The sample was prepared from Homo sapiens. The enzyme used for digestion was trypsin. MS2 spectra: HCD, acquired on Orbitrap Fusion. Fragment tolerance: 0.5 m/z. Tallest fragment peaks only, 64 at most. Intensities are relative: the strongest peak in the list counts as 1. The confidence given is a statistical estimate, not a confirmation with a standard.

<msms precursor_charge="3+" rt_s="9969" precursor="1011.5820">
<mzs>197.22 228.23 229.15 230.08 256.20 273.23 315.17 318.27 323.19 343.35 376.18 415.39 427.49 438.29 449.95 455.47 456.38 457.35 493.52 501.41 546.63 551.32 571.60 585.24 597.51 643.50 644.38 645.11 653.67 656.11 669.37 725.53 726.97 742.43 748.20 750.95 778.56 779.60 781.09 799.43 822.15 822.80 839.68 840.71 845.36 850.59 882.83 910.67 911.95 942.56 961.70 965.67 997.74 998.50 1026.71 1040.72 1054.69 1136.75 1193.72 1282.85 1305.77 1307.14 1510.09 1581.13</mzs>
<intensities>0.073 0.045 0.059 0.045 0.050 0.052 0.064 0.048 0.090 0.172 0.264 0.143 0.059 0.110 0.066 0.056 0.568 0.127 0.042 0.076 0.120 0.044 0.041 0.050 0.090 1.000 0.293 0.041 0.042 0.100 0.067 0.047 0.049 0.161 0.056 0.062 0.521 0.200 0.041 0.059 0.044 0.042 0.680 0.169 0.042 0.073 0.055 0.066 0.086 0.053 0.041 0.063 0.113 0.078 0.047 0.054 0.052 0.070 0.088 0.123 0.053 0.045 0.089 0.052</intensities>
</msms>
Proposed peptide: (+229.16)-IIPPQPMEGLGFLDALNSAPVPGIK(+229.16)
Match probability: 99%
PTMs: a TMT 6/10/11-plex tag on the N-terminus and a TMT 6/10/11-plex tag on K25 | Calculated mass: 3031.7186 Da | Precursor mass error: +1.8 ppm | Intensity explained: 63% | Cleavages seen: 13 of 24 | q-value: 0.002 | Organism: Homo sapiens | Measured neutral mass: 3031.724 Da | Order not fixed by the main ion series: P3-Q5, P6-L10, G11-F12, L13-L16, G23-I24
Labelled peaks: y4 643.50, y6 839.68, b2 456.38, b5 778.56, y4 isotope 644.38, y1 376.18, b5 isotope 779.60, b1 343.35, y6 isotope 840.71, y5 742.43, b2 isotope 457.35, y3 546.63, y8 997.74, b6 2+ or b2-H2O 438.29, b12 1510.09, y7 910.67, b10 1305.77, y5-NH3 725.53, b16 2+ 961.70